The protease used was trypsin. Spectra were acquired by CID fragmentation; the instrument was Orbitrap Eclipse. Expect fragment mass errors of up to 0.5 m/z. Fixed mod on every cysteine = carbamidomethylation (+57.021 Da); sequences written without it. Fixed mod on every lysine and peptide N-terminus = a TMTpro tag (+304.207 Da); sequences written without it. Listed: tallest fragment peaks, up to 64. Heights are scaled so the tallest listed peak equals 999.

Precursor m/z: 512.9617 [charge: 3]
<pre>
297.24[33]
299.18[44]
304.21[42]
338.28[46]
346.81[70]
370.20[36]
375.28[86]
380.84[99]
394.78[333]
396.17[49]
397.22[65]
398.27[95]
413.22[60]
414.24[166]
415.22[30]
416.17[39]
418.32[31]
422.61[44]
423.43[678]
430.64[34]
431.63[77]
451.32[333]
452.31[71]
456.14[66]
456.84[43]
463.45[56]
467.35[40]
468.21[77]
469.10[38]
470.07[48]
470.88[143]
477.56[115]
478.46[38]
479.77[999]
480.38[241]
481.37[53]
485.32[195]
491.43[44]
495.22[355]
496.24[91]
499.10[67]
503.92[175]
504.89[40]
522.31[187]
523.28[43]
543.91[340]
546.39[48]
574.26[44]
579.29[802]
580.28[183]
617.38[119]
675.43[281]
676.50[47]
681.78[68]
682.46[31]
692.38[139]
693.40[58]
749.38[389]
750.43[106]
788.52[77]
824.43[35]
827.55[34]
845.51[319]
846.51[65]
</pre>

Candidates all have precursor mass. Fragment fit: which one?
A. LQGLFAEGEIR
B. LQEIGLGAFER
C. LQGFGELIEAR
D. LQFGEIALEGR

B
Matches (b and y ions) = 4 for A, 15 for B, 6 for C and 6 for D.

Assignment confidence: high
Assigned peaks:
- y2, 304.21
- y6^2+, 346.81
- y7^2+, 375.28
- b4^2+, 394.78
- b5-H2O^2+, 414.24
- b1, 418.32
- b5^2+, 423.43
- y3, 451.32
- y3 iso1, 452.31
- b6-H2O^2+, 470.88
- b6^2+, 479.77
- y4, 522.31
- y4 iso1, 523.28
- b8^2+, 543.91
- b2, 546.39
- y5, 579.29
- y5 iso1, 580.28
- b9^2+, 617.38
- b3, 675.43
- b3 iso1, 676.50
- y6, 692.38
- y6 iso1, 693.40
- y7, 749.38
- y7 iso1, 750.43
- b4, 788.52
- b5-H2O, 827.55
- b5, 845.51
- b5 iso1, 846.51